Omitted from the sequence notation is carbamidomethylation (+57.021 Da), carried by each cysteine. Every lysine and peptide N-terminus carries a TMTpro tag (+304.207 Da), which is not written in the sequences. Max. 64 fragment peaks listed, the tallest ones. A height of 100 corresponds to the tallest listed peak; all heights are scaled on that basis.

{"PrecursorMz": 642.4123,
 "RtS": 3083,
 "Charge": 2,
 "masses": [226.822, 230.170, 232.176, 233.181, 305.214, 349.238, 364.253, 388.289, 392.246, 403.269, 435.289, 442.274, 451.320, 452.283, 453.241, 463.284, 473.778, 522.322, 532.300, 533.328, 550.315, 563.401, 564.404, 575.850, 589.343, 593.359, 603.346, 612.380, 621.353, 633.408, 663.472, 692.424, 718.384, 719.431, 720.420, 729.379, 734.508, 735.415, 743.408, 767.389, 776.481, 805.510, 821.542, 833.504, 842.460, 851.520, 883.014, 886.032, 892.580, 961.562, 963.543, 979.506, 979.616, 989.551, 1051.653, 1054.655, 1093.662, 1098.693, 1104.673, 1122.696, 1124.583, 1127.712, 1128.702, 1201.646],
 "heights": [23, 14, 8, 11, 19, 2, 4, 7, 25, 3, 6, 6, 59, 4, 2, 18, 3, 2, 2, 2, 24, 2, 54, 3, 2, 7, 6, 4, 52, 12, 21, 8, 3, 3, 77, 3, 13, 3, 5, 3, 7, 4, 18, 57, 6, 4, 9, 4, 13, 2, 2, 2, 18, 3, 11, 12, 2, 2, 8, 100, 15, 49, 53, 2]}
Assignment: SASAVLK
Confidence: high, 99%
Alternative assignments: none
Mods: only the fixed ones | Calculated mass: 1282.8106 Da | Bond coverage: 6 of 6 | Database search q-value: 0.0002 | Protein match: Ribonuclease R (vacB, Q6MQN7) | Residues: 654-660 | Protein's organism: Bdellovibrio bacteriovorus
Fragment ions: 451.320 (y1), 564.404 (y2), 663.472 (y3), 734.508 (y4), 821.542 (y5), 892.580 (y6), 392.246 (b1), 463.284 (b2), 550.315 (b3), 621.353 (b4), 720.420 (b5), 833.504 (b6), 532.300 (b3-18), 603.346 (b4-18), 364.253 (a1), 435.289 (a2), 522.322 (a3), 593.359 (a4), 692.424 (a5), 805.510 (a6), 633.408 (precursor-18^2), 305.214 (whole tag)

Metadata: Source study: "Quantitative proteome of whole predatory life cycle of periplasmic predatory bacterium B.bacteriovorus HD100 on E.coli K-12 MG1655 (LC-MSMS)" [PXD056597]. The origin of the sample is Bdellovibrio bacteriovorus HD100. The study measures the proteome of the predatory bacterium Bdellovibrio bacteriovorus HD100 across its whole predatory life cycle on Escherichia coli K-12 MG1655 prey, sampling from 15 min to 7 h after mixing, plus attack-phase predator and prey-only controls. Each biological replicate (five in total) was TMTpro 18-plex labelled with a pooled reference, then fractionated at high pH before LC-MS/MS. The peptides come from proteins digested with trypsin. Note that the instrument was Orbitrap Fusion Lumos.